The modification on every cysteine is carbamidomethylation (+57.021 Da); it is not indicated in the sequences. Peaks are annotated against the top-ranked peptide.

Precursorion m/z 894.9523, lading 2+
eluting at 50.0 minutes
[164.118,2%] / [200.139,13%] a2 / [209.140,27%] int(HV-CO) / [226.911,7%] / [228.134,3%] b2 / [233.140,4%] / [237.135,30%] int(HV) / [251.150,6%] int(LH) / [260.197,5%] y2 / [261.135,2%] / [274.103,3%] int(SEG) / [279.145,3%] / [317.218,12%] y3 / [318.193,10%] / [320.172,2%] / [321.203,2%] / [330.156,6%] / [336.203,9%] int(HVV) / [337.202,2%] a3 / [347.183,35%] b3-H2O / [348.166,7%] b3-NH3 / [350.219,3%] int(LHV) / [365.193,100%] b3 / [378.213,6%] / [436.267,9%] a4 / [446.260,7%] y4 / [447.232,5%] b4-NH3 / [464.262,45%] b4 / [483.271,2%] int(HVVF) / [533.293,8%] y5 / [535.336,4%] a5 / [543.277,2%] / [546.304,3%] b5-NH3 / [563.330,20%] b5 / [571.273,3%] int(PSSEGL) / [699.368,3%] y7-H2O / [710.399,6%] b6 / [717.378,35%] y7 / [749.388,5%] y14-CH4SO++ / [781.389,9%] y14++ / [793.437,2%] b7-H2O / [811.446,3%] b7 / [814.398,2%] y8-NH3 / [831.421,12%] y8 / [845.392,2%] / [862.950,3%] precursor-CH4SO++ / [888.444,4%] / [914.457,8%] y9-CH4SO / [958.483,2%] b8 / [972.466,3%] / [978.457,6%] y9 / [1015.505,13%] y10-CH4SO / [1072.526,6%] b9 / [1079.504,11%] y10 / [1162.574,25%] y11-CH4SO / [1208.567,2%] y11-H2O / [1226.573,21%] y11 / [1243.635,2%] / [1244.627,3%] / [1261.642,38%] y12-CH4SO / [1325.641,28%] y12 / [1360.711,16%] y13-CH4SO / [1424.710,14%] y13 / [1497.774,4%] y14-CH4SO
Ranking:
1. NLHVVFTM(ox)NPSSEGLK | firm, 99%
Error: +1.4 ppm | Intensity explained: 91% | Backbone bonds with an ion: 12 of 15 | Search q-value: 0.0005 | Stretches of unproven order: N1-L2, P10-S11, L15-K16

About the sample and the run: The protein sample was treated with trypsin for digestion. Note that the data were acquired on Orbitrap Exploris 480 with HCD fragmentation.